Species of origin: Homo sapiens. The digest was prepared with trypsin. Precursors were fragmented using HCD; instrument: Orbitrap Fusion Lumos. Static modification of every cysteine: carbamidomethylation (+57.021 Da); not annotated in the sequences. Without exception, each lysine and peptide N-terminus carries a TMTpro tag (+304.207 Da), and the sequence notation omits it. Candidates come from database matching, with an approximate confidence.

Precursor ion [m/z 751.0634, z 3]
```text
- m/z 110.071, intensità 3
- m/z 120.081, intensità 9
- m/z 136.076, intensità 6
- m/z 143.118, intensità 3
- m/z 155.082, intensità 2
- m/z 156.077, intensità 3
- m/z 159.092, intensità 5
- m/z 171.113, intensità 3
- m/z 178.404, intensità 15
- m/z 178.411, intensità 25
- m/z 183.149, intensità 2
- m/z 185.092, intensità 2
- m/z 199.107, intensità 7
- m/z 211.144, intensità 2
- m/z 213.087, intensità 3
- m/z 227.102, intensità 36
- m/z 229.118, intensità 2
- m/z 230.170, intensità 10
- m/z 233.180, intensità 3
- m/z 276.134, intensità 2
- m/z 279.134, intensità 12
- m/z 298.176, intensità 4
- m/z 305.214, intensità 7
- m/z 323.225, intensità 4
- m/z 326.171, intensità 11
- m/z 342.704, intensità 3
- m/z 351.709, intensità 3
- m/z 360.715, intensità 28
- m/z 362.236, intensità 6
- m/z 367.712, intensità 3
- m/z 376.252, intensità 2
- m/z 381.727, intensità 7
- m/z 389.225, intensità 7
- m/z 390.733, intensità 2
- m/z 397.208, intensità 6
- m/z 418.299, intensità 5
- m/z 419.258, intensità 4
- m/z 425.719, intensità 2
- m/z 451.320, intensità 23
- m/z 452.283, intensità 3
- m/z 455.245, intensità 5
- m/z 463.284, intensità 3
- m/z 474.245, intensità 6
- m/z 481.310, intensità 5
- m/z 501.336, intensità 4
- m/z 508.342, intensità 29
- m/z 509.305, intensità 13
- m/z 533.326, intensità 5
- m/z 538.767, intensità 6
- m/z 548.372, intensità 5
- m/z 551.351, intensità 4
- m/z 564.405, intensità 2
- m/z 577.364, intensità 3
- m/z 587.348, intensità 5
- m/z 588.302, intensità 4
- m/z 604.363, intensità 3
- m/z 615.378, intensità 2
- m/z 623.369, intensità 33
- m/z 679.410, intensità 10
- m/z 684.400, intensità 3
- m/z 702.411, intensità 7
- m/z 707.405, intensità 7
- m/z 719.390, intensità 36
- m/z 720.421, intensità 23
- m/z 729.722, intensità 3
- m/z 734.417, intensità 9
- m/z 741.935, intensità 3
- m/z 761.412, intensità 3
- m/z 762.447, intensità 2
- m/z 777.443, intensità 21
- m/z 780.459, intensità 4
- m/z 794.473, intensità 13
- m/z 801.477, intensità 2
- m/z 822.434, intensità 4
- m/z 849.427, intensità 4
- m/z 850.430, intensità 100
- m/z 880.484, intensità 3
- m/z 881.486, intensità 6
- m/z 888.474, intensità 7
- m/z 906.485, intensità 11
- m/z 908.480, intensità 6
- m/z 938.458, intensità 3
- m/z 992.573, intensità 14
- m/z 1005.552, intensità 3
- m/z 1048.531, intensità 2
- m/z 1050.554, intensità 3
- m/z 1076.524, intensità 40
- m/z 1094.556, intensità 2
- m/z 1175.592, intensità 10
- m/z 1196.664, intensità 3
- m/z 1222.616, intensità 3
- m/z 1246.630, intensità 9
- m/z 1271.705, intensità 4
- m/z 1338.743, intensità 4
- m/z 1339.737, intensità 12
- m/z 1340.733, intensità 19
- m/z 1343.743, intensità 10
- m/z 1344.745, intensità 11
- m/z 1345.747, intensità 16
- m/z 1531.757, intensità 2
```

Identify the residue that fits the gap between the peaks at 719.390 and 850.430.
The spacing of 131.040 matches methionine (M), whose residue mass is 131.040.

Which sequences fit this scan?
LDADMPEVAVEGPN(deam)GK (prob. 99%)

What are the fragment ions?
[(143.118, "internal VA-CO"), (155.082, "internal GP"), (171.113, "internal VA"), (185.092, "internal PN(deam)-CO"), (199.107, "internal PE-CO"), (213.087, "internal PN(deam)"), (227.102, "internal PE"), (229.118, "internal EV"), (305.214, "whole tag"), (326.171, "internal PEV"), (360.715, "y4^2"), (389.225, "y5^2"), (397.208, "internal PEVA"), (418.299, "b1"), (451.320, "y1"), (508.342, "y2"), (533.326, "b2"), (604.363, "b3"), (623.369, "y3"), (702.411, "y4-H2O"), (719.390, "b4"), (720.421, "y4"), (777.443, "y5"), (822.434, "a5"), (850.430, "b5"), (888.474, "y6-H2O"), (906.485, "y6"), (1005.552, "y7"), (1048.531, "a7"), (1076.524, "b7"), (1175.592, "b8"), (1246.630, "b9"), (1531.757, "b12")]

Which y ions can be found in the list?
y1, y2, y3, y4, y5, y6 and y7.

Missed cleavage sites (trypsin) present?
No, none.